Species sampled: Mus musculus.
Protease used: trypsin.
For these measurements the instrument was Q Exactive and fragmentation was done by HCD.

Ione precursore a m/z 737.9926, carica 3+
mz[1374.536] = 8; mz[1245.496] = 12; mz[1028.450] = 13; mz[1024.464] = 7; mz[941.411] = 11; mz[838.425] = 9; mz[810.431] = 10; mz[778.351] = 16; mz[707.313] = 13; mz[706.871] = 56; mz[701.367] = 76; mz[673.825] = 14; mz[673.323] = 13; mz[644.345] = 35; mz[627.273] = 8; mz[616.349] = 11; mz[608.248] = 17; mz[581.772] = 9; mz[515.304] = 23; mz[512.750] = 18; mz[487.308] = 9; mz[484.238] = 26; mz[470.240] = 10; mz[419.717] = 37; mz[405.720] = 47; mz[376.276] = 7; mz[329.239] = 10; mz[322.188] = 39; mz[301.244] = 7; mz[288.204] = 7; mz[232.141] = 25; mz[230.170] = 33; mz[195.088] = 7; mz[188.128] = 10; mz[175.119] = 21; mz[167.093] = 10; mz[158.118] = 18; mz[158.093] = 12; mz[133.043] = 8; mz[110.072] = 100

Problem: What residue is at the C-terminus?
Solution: Residue: arginine (R).

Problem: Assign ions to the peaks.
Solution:
y1 175.12
y2 232.14
y5 608.25
y6 707.31
y7 778.35
y8 941.41
y9 1028.45
y11 1245.50
y12 1374.54
b1 329.24
b3 515.30
b4 644.35
b5 701.37
b6 838.43
b6++ 419.72
b7++ 484.24
b8++ 512.75
y1-NH3 158.09
b10-H2O++ 627.27
a1 301.24
a3 487.31
a4 616.35
a6 810.43
int(GH-CO) 167.09
int(GH) 195.09
imm(H) 110.07
imm(C(cam)) 133.04
whole tag 230.17

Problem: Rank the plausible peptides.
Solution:
* (tmt)-VGEEGHEGC(cam)SYAVC(cam)SEGR - 99%

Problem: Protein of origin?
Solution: Tensin-2 (Tns2, Q8CGB6), residues 760 to 777.

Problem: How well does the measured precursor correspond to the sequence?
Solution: By calculation the m/z is 737.9914, which means an error of +1.6 ppm.

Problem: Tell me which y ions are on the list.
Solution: y1, y2, y5, y6, y7, y8, y9, y11 and y12.